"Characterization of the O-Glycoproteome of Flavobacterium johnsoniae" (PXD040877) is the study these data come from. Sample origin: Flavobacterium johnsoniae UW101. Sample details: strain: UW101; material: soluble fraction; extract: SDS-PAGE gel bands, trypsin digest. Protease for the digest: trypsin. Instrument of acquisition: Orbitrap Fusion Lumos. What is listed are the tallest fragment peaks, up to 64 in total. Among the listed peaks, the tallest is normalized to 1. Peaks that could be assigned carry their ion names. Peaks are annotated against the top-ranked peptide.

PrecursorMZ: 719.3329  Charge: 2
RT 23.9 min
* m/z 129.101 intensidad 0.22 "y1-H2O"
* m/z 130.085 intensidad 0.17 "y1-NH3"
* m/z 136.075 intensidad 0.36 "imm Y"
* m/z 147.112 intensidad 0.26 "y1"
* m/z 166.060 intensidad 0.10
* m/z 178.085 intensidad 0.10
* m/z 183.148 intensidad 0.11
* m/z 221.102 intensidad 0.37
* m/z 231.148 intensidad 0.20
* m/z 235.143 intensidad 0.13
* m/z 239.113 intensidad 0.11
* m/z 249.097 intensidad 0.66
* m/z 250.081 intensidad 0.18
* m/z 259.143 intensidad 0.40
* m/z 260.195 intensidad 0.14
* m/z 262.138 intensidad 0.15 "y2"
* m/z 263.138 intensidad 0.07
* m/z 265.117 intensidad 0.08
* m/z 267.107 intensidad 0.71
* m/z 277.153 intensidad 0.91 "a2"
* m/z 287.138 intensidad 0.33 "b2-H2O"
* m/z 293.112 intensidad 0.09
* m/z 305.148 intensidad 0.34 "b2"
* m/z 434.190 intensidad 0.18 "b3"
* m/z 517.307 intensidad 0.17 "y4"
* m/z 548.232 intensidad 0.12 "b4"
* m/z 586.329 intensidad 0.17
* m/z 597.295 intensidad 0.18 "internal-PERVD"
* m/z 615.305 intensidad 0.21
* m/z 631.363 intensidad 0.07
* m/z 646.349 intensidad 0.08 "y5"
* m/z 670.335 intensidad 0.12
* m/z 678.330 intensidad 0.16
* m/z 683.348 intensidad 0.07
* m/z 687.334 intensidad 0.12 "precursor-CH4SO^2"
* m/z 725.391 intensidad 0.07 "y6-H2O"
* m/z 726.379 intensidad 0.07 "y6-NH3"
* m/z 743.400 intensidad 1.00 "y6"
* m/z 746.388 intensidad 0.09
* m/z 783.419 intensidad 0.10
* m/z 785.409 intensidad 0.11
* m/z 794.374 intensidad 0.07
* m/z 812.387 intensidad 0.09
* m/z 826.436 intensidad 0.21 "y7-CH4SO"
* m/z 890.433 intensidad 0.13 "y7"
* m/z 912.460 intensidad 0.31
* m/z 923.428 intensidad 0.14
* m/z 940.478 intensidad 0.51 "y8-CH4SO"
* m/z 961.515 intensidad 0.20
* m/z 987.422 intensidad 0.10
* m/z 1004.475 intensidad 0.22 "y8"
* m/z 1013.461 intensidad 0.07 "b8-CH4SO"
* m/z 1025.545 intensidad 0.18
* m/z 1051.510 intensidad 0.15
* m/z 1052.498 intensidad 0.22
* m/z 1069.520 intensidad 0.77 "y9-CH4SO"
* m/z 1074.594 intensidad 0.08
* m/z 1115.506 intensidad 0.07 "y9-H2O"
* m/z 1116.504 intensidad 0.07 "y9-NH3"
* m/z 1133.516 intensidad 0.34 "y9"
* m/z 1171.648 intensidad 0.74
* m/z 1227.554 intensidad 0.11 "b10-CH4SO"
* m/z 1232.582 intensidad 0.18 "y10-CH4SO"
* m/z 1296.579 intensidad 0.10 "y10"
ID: [Acetyl]-VYENM[Oxidation]PERVDK
Probability correct: 0.90
Other contenders: none close
Chemical formula: C61H96N16O22S
Calculated monoisotopic mass: 1436.6606 Da
Error: -6.5 ppm
Bonds covered: 9 of 10
Protein match: Aconitate hydratase A (Fjoh_1952, A5FII8)
Location: 22-32
Taxon: Flavobacterium johnsoniae
Measured neutral mass: 1436.651 Da